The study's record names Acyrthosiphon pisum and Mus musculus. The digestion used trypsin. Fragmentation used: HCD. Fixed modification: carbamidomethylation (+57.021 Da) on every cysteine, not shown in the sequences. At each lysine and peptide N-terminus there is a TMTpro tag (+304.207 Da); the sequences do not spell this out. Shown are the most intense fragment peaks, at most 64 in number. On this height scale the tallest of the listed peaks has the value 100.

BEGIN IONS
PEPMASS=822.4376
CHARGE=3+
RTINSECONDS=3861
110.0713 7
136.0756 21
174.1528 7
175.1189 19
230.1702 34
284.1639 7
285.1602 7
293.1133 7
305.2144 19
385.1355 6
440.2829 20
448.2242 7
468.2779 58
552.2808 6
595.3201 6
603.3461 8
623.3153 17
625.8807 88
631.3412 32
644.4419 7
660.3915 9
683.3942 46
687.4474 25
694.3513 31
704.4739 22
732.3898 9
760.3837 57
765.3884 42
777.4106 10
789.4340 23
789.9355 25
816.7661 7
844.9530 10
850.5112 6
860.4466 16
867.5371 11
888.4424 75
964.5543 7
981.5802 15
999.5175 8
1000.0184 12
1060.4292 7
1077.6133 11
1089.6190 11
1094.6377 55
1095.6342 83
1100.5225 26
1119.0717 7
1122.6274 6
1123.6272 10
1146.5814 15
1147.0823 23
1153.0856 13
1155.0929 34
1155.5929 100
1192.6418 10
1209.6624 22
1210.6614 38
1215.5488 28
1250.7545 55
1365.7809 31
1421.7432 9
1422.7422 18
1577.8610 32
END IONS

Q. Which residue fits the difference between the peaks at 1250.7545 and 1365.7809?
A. Observed difference: 115.0264. Matching residue: asparagine (N) with deamidation. Residue mass: 115.0269.

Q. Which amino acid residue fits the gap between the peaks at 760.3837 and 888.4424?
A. A difference of 128.0587 is observed; it matches glutamine (Q), residue mass 128.0586.

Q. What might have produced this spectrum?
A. YYEQPDN[Deamidated]GVLNYPKR [firm, 99%]

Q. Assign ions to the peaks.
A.
175.1189: y1
704.4739: y3
867.5371: y4
981.5802: y5
1250.7545: y8
625.8807: y8^2
1365.7809: y9
683.3942: y9^2
1577.8610: y11
789.4340: y11^2
999.5175: y14^2
468.2779: b1
631.3412: b2
760.3837: b3
888.4424: b4
1100.5225: b6
1215.5488: b7
687.4474: y3-NH3
850.5112: y4-NH3
964.5543: y5-NH3
844.9530: y12-NH3^2
440.2829: a1
603.3461: a2
732.3898: a3
860.4466: a4
816.7661: precursor-NH3^3
293.1133: YE internal
385.1355: PDN[Deamidated]G internal
136.0756: Y immonium
305.2144: cleaved tag
789.9355: y11^2 isotope
1000.0184: y14^2 isotope